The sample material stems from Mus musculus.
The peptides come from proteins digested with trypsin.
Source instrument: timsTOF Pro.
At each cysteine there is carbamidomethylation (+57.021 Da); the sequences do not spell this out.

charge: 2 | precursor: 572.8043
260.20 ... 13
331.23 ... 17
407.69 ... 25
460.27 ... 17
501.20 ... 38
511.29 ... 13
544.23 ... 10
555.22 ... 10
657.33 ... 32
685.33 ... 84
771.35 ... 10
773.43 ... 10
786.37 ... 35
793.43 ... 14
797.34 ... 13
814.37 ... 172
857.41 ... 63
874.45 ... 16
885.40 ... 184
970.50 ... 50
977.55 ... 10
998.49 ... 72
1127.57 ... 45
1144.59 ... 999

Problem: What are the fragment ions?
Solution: 260.20 y2, 331.23 y3, 407.69 b7 2+, 460.27 y4, 501.20 b4, 555.22 b5-NH3, 657.33 a6, 685.33 b6, 786.37 a7, 797.34 b7-NH3, 814.37 b7, 857.41 y8-NH3, 874.45 y8, 885.40 b8, 970.50 a9, 998.49 b9, 1144.59 precursor

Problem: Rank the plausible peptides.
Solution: NRDDALEAIK [99%]